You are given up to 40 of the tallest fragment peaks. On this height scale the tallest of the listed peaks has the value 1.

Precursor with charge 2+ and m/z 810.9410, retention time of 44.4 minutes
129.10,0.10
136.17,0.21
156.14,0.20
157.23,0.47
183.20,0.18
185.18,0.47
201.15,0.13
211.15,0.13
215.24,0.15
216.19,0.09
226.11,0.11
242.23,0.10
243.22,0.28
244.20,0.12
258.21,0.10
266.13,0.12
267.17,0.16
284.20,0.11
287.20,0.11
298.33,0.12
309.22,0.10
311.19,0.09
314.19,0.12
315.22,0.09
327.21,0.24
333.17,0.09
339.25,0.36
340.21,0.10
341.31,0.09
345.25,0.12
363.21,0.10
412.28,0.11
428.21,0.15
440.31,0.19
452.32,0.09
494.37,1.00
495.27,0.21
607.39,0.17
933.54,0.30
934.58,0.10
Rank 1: AIIEGGFPTQLPLQH [0.99]
Mods: none
Theoretical neutral mass: 1619.8671 Da
Error: +0.2 ppm
Matched intensity: 47%
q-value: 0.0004
Protein match: Cytokine-like nuclear factor N-PAC (LOC550663, A0A7M7TFK2)
Species: Apis mellifera
Cleavage: one end was not made by the enzyme
Labelled peaks:
  156.14 y1
  157.23 a2
  185.18 b2
  266.13 y2-H2O
  267.17 y2-NH3
  284.20 y2
  298.33 b3
  494.37 y4
  495.27 y4 13C
  607.39 y5
  933.54 y8
  934.58 y8 13C

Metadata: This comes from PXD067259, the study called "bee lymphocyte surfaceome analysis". The origin of the sample is Apis mellifera. Experimental condition: material: hemocytes; extract: cell-surface tryptic shaving peptides. The protease here was trypsin. Acquisition details: instrument Orbitrap Exploris 240, fragmentation HCD. Fragment tolerance: 0.5 m/z.